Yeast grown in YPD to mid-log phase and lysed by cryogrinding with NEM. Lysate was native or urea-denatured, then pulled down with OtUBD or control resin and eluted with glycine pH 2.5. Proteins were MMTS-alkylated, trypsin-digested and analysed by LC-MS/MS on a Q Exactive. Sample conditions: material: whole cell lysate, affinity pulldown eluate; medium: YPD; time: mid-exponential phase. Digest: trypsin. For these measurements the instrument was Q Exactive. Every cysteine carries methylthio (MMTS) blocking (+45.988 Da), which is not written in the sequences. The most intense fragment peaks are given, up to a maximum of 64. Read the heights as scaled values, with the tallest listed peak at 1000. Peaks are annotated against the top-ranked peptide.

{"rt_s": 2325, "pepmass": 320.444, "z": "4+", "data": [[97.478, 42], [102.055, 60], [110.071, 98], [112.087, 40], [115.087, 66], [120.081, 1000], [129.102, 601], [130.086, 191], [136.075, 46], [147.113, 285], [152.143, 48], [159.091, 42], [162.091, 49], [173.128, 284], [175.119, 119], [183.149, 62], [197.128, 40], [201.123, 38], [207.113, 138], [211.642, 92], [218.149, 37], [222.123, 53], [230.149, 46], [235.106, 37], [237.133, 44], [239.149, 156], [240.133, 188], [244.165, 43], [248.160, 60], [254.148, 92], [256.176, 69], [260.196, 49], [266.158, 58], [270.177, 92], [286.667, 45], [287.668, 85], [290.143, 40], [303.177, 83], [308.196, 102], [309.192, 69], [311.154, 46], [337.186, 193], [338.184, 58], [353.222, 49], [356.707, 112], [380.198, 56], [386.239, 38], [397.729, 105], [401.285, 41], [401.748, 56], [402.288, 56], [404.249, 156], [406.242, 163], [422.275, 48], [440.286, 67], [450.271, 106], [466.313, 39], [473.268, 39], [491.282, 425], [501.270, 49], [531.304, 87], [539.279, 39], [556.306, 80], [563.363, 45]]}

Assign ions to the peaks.
102.055 a1, 112.087 immonium R-NH3, 129.102 y1-H2O, 130.086 y1-NH3, 147.113 y1, 230.149 a2, 240.133 b2-H2O, 248.160 y2, 337.186 b3-H2O, 353.222 b6-H2O++, 356.707 y6++, 397.729 y7-NH3++, 401.748 b7-H2O++, 406.242 y7++, 450.271 b4-H2O, 466.313 int PLVR, 539.279 y5-NH3, 556.306 y5, 563.363 int PLVRP

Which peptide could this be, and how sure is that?
EKPLVRPPNTK (99%)